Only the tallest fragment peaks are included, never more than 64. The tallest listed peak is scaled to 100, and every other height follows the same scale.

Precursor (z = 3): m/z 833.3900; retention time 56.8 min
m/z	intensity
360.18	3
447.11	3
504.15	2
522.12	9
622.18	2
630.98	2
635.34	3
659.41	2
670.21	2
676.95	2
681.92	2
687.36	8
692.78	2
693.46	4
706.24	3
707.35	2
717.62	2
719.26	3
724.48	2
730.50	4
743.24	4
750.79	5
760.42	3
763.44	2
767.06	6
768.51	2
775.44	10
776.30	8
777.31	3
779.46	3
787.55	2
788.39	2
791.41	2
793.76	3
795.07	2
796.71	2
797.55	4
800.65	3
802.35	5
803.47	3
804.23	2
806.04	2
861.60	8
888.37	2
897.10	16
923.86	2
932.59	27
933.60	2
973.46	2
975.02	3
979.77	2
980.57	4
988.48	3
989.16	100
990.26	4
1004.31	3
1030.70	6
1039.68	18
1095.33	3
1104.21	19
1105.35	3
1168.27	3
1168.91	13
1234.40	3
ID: AFNESQKQATETKEEAAITEESG
Estimated confidence: 99%
Mass error: +1.0 ppm
Backbone bonds with an ion: 7 of 22
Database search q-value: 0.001
Termini: one end was not made by the enzyme
Residues the ladder does not order: A1-E15, S22-G23
Ions assigned: 504.15 [y5-H2O] | 522.12 [y5] | 635.34 [y6] | 706.24 [y7] | 861.60 [b15^2] | 897.10 [b16^2] | 932.59 [b17^2] | 989.16 [b18^2] | 1039.68 [b19^2] | 1104.21 [b20^2] | 1168.91 [b21^2]

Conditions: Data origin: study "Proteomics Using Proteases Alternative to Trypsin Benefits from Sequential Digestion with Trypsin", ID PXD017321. The sample was obtained from Schizosaccharomyces pombe OY26. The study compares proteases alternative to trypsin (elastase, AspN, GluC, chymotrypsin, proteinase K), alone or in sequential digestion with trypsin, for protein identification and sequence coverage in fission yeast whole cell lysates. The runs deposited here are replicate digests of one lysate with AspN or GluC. Conditions of this sample: strain: oy26; material: whole cell lysate; extract: in-gel digest with AspN. The protein sample was treated with Asp-N for digestion. Which instrument and fragmentation? LTQ Orbitrap Elite and CID. Fragments were measured at unit resolution, so match them within 0.5 m/z.